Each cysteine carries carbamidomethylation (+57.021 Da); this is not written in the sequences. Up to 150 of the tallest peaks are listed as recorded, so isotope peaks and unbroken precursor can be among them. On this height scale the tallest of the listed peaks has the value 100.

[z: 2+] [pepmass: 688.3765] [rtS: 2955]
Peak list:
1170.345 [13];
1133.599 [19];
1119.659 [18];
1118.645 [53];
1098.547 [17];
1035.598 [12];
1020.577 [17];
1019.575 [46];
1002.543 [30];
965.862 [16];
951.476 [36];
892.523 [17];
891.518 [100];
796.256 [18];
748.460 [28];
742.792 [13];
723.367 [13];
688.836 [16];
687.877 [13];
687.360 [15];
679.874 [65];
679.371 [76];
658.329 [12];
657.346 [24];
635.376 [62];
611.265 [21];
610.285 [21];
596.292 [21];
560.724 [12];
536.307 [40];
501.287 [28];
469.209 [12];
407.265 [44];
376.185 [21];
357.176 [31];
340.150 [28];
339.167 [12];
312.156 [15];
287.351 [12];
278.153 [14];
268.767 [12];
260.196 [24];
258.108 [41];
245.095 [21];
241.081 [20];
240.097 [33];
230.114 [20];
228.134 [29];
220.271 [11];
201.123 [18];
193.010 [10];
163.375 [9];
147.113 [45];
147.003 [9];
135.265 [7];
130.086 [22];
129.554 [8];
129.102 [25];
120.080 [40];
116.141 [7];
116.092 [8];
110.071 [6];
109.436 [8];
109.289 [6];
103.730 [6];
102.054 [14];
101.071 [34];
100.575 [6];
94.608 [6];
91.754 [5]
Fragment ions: a1 = 101.071, immonium E = 102.054, immonium F = 120.080, y1-18 = 129.102, y1-17 = 130.086, y1 = 147.113, internal VQ = 228.134, a2 = 230.114, b2-18 = 240.097, b2-17 = 241.081, b2 = 258.108, y2 = 260.196, b3-18 = 339.167, b3-17 = 340.150, b3 = 357.176, internal VEF = 376.185, y3 = 407.265, y8-18(2+) = 501.287, y4 = 536.307, b5-18 = 610.285, b5-17 = 611.265, y5 = 635.376, precursor-18(2+) = 679.371, precursor-18(2+) isotope = 679.874, b6-18 = 723.367, y6 = 748.460, y7 = 891.518, y7 isotope = 892.523, b8-18 = 951.476, y8-17 = 1002.543, y8 = 1019.575, y8 isotope = 1020.577, b9-18 = 1098.547, y9 = 1118.645
Interpretation: QEVQE[Methyl]IVEFLK
Probability correct: 90%
Calculated mass: 1374.7395 Da; Mass error: -0.8 ppm; Explained intensity: 72%; Backbone bonds with an ion: 9 of 10; From protein: ATP-dependent zinc metalloprotease FtsH (ftsH, A0A2G9IGA4); Location: 203-213; Organism: Prevotella intermedia

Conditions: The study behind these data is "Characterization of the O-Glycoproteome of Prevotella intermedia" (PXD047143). Species: Prevotella intermedia ATCC 25611 = DSM 20706. The sample: strain: ATCC 25611. The enzyme used for digestion was trypsin. Data acquired on Orbitrap Fusion Lumos.